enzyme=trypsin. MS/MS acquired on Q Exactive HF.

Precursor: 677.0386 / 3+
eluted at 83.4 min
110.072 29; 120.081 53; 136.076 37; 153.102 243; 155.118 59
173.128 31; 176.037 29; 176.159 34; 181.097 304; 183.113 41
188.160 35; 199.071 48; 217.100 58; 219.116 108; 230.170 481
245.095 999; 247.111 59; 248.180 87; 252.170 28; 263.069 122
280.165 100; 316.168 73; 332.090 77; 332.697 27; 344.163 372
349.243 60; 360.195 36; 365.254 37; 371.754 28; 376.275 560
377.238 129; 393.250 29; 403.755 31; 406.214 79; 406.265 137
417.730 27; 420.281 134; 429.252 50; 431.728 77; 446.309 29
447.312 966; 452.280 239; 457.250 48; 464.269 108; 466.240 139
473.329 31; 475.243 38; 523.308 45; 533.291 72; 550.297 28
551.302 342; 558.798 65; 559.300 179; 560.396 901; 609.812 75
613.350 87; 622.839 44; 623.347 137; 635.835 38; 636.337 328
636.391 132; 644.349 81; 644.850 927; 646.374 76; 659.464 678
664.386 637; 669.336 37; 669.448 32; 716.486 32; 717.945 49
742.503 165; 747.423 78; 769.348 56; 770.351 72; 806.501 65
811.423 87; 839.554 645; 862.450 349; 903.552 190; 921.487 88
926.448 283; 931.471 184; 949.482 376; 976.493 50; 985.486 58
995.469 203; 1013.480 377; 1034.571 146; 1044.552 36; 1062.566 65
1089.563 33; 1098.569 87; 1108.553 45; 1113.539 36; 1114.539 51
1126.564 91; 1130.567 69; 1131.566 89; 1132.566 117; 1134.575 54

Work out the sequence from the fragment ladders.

The uncharged mass of the precursor at m/z 677.0386 (3+) is 2028.094 Da.

y-ion series, C-terminus onward, starting at 19.018 (water plus a proton):
y1 376.275: +357.257 = K(+229.16)
y2 447.312: +71.037 = A
y3 560.396: +113.084 = L/I
y4 659.464: +99.068 = V
y5 806.501: +147.037 = M(+15.99)
y6 903.552: +97.051 = P
Remainder from the last y ion to MH+: 1125.55 = a stretch that the mass alone does not identify

b series, read from the N-terminus, starting from a proton (1.007):
b1 377.238: +376.231 = F with the terminal +229.16
b2 464.269: +87.031 = S
b3 551.302: +87.033 = S
b4 664.386: +113.084 = L/I
b5 811.423: +147.037 = M(+15.99)
b6 926.448: +115.025 = D
b7 1013.480: +87.032 = S
b8 1126.564: +113.084 = L/I

We match the spectrum to [TMT6plex]-FSSLM[Oxidation]DSIPM[Oxidation]VLAK[TMT6plex], calculated mass 2028.104 Da. These steps cannot tell L from I.

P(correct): 0.99
Interpreted peaks: 376.275 (y1), 447.312 (y2), 560.396 (y3), 659.464 (y4), 806.501 (y5), 403.755 (y5++), 903.552 (y6), 452.280 (y6++), 377.238 (b1), 464.269 (b2), 551.302 (b3), 664.386 (b4), 811.423 (b5), 926.448 (b6), 1013.480 (b7), 1126.564 (b8), 742.503 (y5-CH4SO), 371.754 (y5-CH4SO++), 839.554 (y6-CH4SO), 420.281 (y6-CH4SO++), 533.291 (b3-H2O), 646.374 (b4-H2O), 747.423 (b5-CH4SO), 862.450 (b6-CH4SO), 949.482 (b7-CH4SO), 995.469 (b7-H2O), 1062.566 (b8-CH4SO), 1108.553 (b8-H2O), 349.243 (a1), 523.308 (a3), 636.391 (a4), 985.486 (a7), 1098.569 (a8), 344.163 (int(PM[Oxidation]V)), 360.195 (int(M[Oxidation]VL)), 457.250 (int(IPM[Oxidation]V)), 120.081 (imm. F), 230.170 (intact tag)